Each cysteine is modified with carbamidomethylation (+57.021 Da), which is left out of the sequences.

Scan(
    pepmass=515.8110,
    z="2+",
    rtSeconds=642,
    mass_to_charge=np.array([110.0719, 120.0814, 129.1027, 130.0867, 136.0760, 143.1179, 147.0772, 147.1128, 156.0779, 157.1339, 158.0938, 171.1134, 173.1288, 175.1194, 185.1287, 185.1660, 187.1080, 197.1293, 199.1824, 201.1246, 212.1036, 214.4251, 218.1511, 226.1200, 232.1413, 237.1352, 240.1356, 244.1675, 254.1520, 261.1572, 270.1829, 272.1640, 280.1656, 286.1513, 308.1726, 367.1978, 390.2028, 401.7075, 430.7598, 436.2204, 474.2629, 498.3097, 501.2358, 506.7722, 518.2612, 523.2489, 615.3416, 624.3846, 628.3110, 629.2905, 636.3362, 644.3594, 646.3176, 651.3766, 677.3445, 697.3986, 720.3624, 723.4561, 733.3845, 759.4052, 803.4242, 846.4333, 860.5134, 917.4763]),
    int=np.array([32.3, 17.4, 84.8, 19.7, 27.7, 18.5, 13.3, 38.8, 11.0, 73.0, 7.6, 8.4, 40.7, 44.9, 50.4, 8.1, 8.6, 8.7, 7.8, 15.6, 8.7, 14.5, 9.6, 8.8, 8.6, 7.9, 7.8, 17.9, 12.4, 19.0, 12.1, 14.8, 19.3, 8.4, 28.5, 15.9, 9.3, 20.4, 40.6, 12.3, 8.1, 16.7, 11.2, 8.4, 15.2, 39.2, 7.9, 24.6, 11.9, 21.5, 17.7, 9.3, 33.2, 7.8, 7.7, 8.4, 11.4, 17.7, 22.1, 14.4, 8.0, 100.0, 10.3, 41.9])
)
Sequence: AVHVHALGVK
Estimated probability: 0.99
Mods: none
Theoretical neutral mass: 1029.6083 Da
Matched intensity: 28%
Bonds covered: 6 of 9
From protein: Zonadhesin, like isoform X1 (zanl, A0AC58FX22)
Species: Danio rerio
Measured neutral mass: 1029.607 Da
Labelled peaks: 129.10: y1-H2O; 430.76: y8 2+; 147.11: y1; 110.07: imm(H); 308.17: b3; 624.38: y6; 130.09: y1-NH3; 143.12: a2; 244.17: y5 2+; 723.46: y7; 270.18: internal LGV; 860.51: y8; 171.11: b2; 615.34: b6

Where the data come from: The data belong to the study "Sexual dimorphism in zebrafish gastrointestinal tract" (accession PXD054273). The sample was obtained from Danio rerio. Sample conditions: material: gastrointestinal tract. Cleaved with trypsin. Recorded with HCD fragmentation (instrument: Q Exactive HF).